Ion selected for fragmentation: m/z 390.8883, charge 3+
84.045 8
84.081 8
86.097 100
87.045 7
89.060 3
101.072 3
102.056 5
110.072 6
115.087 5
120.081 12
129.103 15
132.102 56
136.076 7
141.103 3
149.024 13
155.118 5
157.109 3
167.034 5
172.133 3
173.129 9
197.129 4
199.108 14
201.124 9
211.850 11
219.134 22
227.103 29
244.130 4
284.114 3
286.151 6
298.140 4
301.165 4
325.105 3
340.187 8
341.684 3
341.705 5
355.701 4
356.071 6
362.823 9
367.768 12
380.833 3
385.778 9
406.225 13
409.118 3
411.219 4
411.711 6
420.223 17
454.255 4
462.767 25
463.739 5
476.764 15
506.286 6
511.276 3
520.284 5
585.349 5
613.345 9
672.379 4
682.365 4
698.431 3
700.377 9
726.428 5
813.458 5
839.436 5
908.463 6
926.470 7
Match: REKQAPELSL
Confidence in the match: 99%
Elemental formula: C50H87N15O17; From protein: DNA fragmentation factor subunit alpha (DFFA, O00273); Location: 246-255; Order taken from the database: R1-E2, K3-A5
Ion assignments: [(86.097, "imm L/I"), (132.102, "y1"), (227.103, "internal PE"), (219.134, "y2"), (420.223, "b7²⁺"), (476.764, "b8²⁺"), (199.108, "internal PE-CO"), (201.124, "y2-H2O"), (613.345, "b5"), (84.045, "imm E-H2O"), (340.187, "internal PEL"), (84.081, "imm K-NH3"), (286.151, "b2"), (411.711, "b7-NH3²⁺"), (585.349, "a5"), (839.436, "b7"), (520.284, "b9²⁺"), (102.056, "imm E"), (411.219, "b7-H2O²⁺"), (298.140, "internal APE"), (355.701, "b6²⁺"), (101.072, "imm Q"), (511.276, "b9-H2O²⁺")]

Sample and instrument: Sample origin: Homo sapiens. The sample: strain: HAP1; material: cultured cells; extract: HLA class I immunopeptides (W6/32 immunoprecipitation). The peptides were not produced by a protease digestion step. MS2 spectra: HCD, acquired on Q Exactive HF.